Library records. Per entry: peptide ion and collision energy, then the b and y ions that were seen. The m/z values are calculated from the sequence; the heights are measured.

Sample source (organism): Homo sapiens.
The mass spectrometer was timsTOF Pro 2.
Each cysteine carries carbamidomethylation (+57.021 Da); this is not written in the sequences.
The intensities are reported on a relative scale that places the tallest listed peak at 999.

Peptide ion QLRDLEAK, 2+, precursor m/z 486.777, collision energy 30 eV
    347.193|200 = y3
    398.251|305 = b3
    460.277|143 = y4
    513.278|230 = b4
    575.304|166 = y5
    626.362|641 = b5
    731.405|196 = y6
    755.405|999 = b6
    826.442|400 = b7
    844.489|211 = y7

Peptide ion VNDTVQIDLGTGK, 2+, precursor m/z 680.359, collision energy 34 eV
    329.146|412 = b3
    362.203|500 = y4
    430.193|189 = b4
    475.287|480 = y5
    529.262|349 = b5
    590.314|475 = y6
    657.320|456 = b6
    703.398|427 = y7
    831.457|999 = y8
    930.525|344 = y9
    998.515|204 = b9
    1031.573|126 = y10
    1055.537|213 = b10
    1146.600|417 = y11

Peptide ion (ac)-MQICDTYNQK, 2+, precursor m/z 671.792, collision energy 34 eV
    302.117|360 = b2
    389.214|322 = y3
    415.201|303 = b3
    552.278|348 = y4
    653.325|253 = y5
    768.352|689 = y6
    791.306|278 = b6
    928.383|999 = y7
    1041.467|139 = y8

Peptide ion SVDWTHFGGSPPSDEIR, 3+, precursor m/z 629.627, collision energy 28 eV
    302.135|185 = b3
    358.682|325 = y6 2+
    407.209|156 = y7 2+
    417.246|205 = y3
    450.725|270 = y8 2+
    532.273|146 = y4
    619.305|228 = y5
    649.810|299 = y12 2+
    700.334|384 = y13 2+
    716.357|885 = y6
    726.321|78 = b6
    793.373|283 = y14 2+
    813.410|189 = y7
    850.887|999 = y15 2+
    900.421|185 = y16 2+
    900.442|225 = y8
    930.410|166 = b8
    957.464|189 = y9
    987.432|205 = b9
    1014.485|88 = y10
    1074.464|140 = b10
    1161.553|120 = y11
    1171.517|62 = b11

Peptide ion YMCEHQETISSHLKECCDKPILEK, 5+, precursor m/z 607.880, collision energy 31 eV
    364.239|554 = y6 2+
    389.239|283 = y3
    455.142|133 = b3
    502.324|323 = y4
    581.783|820 = y9 2+
    599.376|999 = y5
    646.305|757 = y10 2+
    710.352|254 = y11 2+
    721.243|133 = b5
    727.471|416 = y6
    766.894|635 = y12 2+
    835.424|410 = y13 2+
    842.498|214 = y7
    878.940|491 = y14 2+
    922.456|439 = y15 2+
    937.414|439 = b15 2+
    1002.529|139 = y8
    1079.392|421 = b8
    1097.445|318 = b17 2+
    1154.958|243 = b18 2+
    1162.559|191 = y9
    1291.602|277 = y10
    1419.697|341 = y11

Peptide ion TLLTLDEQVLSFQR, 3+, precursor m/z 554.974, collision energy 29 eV
    303.178|227 = y2
    328.223|102 = b3
    429.271|130 = b4
    450.246|321 = y3
    537.278|340 = y4
    542.355|60 = b5
    650.362|999 = y5
    657.382|155 = b6
    749.430|183 = y6
    786.424|121 = b7
    877.489|134 = y7
    914.483|57 = b8
    1006.532|162 = y8
    1013.551|121 = b9
    1121.559|70 = y9
    1234.643|79 = y10
    1335.690|85 = y11

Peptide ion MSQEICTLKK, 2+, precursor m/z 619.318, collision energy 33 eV
    275.208|412 = y2
    388.292|686 = y3
    489.340|999 = y4
    649.370|579 = y5
    762.454|633 = y6
    891.497|701 = y7
    1019.555|648 = y8
    1106.587|686 = y9

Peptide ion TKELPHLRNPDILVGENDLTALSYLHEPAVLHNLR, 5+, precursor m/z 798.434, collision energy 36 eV
    288.203|195 = y2
    402.246|254 = y3
    410.240|171 = b7 2+
    472.277|157 = b4
    539.305|303 = y4
    593.328|146 = y10 2+
    649.870|397 = y11 2+
    651.352|421 = b11 2+
    652.389|313 = y5
    706.388|372 = b6
    707.894|682 = b12 2+
    731.402|421 = y12 2+
    751.457|129 = y6
    764.436|195 = b13 2+
    774.918|421 = y13 2+
    813.970|258 = b14 2+
    819.472|164 = b7
    822.494|146 = y7
    831.460|331 = y14 2+
    866.978|157 = y15 2+
    907.002|348 = b16 2+
    917.502|999 = y16 2+
    919.547|351 = y8
    964.023|383 = b17 2+
    974.044|139 = y17 2+
    975.573|282 = b8
    1021.537|442 = b18 2+
    1031.558|188 = y18 2+
    1048.590|258 = y9
    1078.079|341 = b19 2+
    1089.616|125 = b9
    1181.611|251 = y21 2+
    1185.649|84 = y10
    1470.782|118 = b26 2+

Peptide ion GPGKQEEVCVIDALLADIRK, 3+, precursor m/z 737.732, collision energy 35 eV
    340.198|162 = b4
    413.209|206 = b8 2+
    416.298|239 = y3
    450.287|450 = y8 2+
    468.257|225 = b5
    493.224|497 = b9 2+
    507.801|148 = y9 2+
    531.325|310 = y4
    542.758|313 = b10 2+
    564.343|198 = y10 2+
    597.299|115 = b6
    599.300|272 = b11 2+
    602.362|618 = y5
    613.877|143 = y11 2+
    656.814|999 = b12 2+
    692.332|217 = b13 2+
    693.892|252 = y12 2+
    715.446|922 = y6
    726.342|80 = b7
    743.427|274 = y13 2+
    748.874|228 = b14 2+
    825.410|233 = b8
    828.530|288 = y7
    872.469|187 = y15 2+
    898.448|126 = b17 2+
    899.567|170 = y8
    985.441|189 = b9
    1014.594|252 = y9
    1029.057|112 = y18 2+
    1033.041|266 = b19 2+
    1084.509|151 = b10
    1127.678|178 = y10
    1197.593|170 = b11
    1226.747|132 = y11
    1312.620|123 = b12
    1383.657|110 = b13
    1386.777|74 = y12
    1496.741|96 = b14

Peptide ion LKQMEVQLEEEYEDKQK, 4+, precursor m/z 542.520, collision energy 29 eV
    370.245|874 = b3
    403.266|767 = y3
    405.703|669 = y6 2+
    470.225|98 = y7 2+
    501.285|714 = b4
    518.293|562 = y4
    534.746|482 = y8 2+
    599.267|847 = y9 2+
    630.328|562 = b5
    647.336|999 = y5
    655.809|544 = y10 2+
    729.396|455 = b6
    769.373|446 = y12 2+
    810.399|749 = y6
    825.390|384 = b13 2+
    857.455|196 = b7
    939.442|428 = y7
    1068.484|330 = y8
    1099.582|518 = b9
    1197.527|375 = y9

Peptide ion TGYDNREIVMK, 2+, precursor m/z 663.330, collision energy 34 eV
    377.222|999 = y3
    490.306|877 = y4
    836.353|695 = b7
    949.437|779 = b8
    1004.519|682 = y8
    1048.506|231 = b9
    1179.546|512 = b10
    1224.604|122 = y10

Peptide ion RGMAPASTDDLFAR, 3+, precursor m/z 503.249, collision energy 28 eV
    246.156|187 = y2
    292.652|204 = b6 2+
    345.170|353 = b3
    393.224|372 = y3
    416.207|864 = b4
    419.209|320 = y7 2+
    462.725|264 = y8 2+
    506.309|706 = y4
    513.260|62 = b5
    558.261|44 = b11 2+
    584.297|999 = b6
    621.336|444 = y5
    671.329|455 = b7
    676.319|21 = y13 2+
    736.362|754 = y6
    772.377|75 = b8
    837.410|220 = y7
    887.404|118 = b9
    924.442|301 = y8
    995.479|64 = y9
    1002.431|129 = b10
    1115.515|83 = b11

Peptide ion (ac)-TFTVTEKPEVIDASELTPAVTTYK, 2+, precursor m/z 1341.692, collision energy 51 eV
    411.224|865 = y3
    512.271|537 = y4
    682.377|277 = y6
    779.430|999 = y7
    849.435|932 = b7
    880.477|462 = y8
    946.488|361 = b8
    993.562|462 = y9
    1122.604|361 = y10
    1280.673|571 = y12
    1287.683|76 = b11